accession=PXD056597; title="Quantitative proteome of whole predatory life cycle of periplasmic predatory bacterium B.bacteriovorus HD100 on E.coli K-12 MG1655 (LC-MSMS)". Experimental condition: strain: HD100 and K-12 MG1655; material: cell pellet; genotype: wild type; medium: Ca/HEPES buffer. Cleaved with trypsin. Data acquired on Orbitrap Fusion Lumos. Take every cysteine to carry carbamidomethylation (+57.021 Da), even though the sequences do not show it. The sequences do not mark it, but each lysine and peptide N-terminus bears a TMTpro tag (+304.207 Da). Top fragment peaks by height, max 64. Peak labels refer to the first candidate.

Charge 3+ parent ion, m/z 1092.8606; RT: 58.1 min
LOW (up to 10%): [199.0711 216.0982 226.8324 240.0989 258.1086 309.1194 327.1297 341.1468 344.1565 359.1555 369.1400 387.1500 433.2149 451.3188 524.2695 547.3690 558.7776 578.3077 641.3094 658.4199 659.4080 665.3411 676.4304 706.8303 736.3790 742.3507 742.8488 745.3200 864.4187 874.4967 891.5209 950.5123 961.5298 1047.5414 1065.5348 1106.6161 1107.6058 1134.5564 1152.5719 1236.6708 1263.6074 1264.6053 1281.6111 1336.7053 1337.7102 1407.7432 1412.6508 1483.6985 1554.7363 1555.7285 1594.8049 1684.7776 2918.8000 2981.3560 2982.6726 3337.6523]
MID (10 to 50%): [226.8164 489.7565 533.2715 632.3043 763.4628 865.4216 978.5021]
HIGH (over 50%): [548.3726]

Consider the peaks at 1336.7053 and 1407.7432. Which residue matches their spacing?
It works out to 71.0379, which fits alanine (A) (residue mass 71.0371).

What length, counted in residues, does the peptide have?
The peptide is 26 residues long.

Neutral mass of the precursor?
In daltons, 3275.560, from (m/z − 1.00728) × 3.

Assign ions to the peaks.
y2 = 548.3726; b6 = 865.4216; b7 = 978.5021; y4 = 763.4628; b5 = 736.3790; y1 = 451.3188; b10 = 1281.6111; b3 = 578.3077; b12 = 1483.6985; y3-NH3 = 659.4080; b8 = 1065.5348; b11 = 1412.6508; b13 isotope = 1555.7285; y3 = 676.4304; int EQ = 258.1086; y5-NH3 = 874.4967; b4 = 665.3411; y7 = 1106.6161; b9-H2O = 1134.5564; b9 = 1152.5719; int TEQ = 359.1555; y5 = 891.5209; b13 = 1554.7363; y10 = 1407.7432; y3-H2O = 658.4199; int QSQ = 344.1565; b10-H2O = 1263.6074; int EQ-H2O = 240.0989; int AEGE = 387.1500; int QS = 216.0982; int TEQ-H2O = 341.1468; y9 = 1336.7053; a7 = 950.5123; y6-NH3 = 961.5298

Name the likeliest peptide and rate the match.
SADSAEISSEMAAEGEATEQSQSQPK 0.99